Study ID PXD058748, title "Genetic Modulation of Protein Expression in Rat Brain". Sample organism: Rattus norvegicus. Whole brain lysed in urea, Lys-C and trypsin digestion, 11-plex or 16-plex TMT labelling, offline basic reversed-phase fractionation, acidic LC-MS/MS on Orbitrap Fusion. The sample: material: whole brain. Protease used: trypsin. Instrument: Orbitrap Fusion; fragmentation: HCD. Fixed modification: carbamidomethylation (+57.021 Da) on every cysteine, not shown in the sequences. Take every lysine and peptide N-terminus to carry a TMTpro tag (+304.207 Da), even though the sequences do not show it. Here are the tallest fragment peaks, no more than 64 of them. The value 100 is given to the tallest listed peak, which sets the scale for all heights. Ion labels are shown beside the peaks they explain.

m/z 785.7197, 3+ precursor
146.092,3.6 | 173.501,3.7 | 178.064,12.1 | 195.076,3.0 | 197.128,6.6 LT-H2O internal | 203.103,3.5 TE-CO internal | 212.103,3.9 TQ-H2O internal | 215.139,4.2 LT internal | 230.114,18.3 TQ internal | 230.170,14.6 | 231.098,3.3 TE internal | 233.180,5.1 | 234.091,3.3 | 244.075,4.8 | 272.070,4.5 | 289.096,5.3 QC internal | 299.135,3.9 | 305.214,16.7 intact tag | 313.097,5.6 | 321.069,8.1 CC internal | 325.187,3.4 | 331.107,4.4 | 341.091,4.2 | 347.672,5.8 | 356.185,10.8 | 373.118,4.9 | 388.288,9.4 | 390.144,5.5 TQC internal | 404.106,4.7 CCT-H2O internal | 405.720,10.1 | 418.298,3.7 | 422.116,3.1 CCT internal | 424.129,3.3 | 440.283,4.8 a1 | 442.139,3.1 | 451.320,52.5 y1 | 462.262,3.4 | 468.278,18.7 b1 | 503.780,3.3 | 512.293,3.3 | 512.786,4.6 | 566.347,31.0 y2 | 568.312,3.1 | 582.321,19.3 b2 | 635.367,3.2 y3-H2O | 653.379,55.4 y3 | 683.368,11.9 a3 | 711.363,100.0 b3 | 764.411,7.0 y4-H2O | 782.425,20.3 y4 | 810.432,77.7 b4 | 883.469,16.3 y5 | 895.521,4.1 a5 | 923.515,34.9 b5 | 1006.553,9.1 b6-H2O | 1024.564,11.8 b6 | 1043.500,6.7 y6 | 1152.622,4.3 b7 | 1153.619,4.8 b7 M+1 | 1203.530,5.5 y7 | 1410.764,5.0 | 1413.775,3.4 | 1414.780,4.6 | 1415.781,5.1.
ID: YNEVLTQCCTESDK (confident, 99%)
Calculated mass: 2354.1379 Da
Precursor error: -0.3 ppm
Matched intensity: 78%
Backbone bonds with an ion: 13 of 13
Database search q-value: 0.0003
Organism: Rattus norvegicus
Precursor neutral mass: 2354.137 Da
Order not shown by the fragments: none